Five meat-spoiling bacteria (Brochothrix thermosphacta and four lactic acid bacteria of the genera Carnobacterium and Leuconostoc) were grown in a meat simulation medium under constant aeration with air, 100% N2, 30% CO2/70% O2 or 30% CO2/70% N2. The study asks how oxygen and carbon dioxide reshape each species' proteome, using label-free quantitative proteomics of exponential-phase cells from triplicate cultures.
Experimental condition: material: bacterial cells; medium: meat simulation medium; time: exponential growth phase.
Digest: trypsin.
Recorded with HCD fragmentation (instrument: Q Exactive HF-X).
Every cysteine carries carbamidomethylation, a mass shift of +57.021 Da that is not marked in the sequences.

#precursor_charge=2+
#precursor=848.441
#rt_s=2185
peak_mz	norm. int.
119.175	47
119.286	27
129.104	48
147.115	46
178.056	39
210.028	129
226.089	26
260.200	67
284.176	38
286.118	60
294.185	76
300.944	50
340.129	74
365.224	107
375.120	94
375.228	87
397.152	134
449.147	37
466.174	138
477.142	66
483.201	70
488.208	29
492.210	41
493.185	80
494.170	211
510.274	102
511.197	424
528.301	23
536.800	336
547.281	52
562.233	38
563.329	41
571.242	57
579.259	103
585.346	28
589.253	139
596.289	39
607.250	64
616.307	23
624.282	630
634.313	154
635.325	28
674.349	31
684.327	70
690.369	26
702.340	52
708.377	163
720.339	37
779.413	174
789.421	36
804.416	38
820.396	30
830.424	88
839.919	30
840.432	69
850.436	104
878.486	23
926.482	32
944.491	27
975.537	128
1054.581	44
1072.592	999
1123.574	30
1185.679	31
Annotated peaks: y1-H2O at 129.104, y1 at 147.115, y2 at 284.176, internal-NNG at 286.118, internal-PPV at 294.185, b3 at 340.129, internal-PPVA at 365.224, b4 at 397.152, a5 at 483.201, b5-H2O at 493.185, b5-NH3 at 494.170, y4 at 510.274, b5 at 511.197, y10++ at 536.800, internal-PPVAPT at 563.329, a6 at 596.289, b6-NH3 at 607.250, b6 at 624.282, y6-H2O at 690.369, y6 at 708.377, y7 at 779.413, prec-NH3++ at 839.919, y8 at 878.486, y9 at 975.537, y10-H2O at 1054.581, y10 at 1072.592, y11 at 1185.679
Top hit: [Gln->pyro-Glu]-QNNGNIPPVAPTPEHK, probability 99%
Elemental formula: C74H114N22O24
Calculated mass: 1694.8376 Da
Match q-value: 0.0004
From protein: Stress response regulator gls24 homolog (CKN69_00100, A0A7Z8G6Y4)
Residues: 9-24
Protein's organism: Carnobacterium divergens
Observed mass: 1694.867 Da